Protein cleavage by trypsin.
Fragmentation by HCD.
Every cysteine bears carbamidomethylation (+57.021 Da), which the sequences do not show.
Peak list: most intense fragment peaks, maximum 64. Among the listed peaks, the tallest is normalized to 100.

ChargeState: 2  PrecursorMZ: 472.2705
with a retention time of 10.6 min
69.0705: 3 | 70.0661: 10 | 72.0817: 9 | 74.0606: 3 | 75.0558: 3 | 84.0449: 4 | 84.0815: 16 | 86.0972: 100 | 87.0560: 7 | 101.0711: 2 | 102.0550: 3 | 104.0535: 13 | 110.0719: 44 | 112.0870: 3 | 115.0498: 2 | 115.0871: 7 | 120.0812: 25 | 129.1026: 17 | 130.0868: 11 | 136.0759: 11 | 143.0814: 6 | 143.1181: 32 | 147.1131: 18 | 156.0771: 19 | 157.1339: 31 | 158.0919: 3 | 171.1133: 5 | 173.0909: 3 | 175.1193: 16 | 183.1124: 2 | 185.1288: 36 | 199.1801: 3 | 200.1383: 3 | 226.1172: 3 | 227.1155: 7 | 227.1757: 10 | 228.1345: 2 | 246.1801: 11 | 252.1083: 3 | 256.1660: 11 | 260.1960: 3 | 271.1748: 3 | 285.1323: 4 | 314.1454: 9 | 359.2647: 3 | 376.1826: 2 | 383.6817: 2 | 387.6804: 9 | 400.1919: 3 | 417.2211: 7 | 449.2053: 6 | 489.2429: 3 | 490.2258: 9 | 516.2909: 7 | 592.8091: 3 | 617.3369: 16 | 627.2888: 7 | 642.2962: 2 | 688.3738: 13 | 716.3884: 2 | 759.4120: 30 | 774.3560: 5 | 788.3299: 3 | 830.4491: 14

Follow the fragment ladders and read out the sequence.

Precursor m/z 472.2705 at 2+ works out to 942.526 Da neutral mass.

y ladder, read from the C-terminal end, beginning with water plus a proton (19.018):
y1 175.1193: +156.1015 = R
y3 417.2211: +242.1018 = a gap that fits N + Q (order open)
y4 516.2909: +99.0698 = V
y5 617.3369: +101.0460 = T
y6 688.3738: +71.0369 = A
y7 759.4120: +71.0382 = A
y8 830.4491: +71.0371 = A
Remainder from the last y ion to MH+: 113.08 = L/I

b-ion series, N-terminus onward, starting at 1.007 (a proton):
b2 185.1288: +184.1215 = a gap that fits A + L/I (order open)
b3 256.1660: +71.0372 = A

So far the sequence reads LAAATV<gap 242.1018>R, with masses in place of the unread parts. L stands for leucine or isoleucine, which have the same mass.

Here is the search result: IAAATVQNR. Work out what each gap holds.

242.1018 = QN (calculated 242.102)
Calculated mass 942.525 Da; observed 942.526 Da.

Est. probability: 0.99
Fragment assignments: imm V (72.0817) | imm T (74.0606) | imm Q-NH3 (84.0449) | imm L/I (86.0972) | imm N (87.0560) | imm Q (101.0711) | imm R-NH3 (112.0870) | int. AA-CO (115.0871) | int. AA (143.0814) | a2 (157.1339) | y1-NH3 (158.0919) | int. AT (173.0909) | y1 (175.1193) | b2 (185.1288) | int. VQ-CO (200.1383) | int. VQ (228.1345) | b3 (256.1660) | y3-NH3 (400.1919) | y3 (417.2211) | y4 (516.2909) | y5 (617.3369) | y6 (688.3738) | y7 (759.4120) | y8 (830.4491)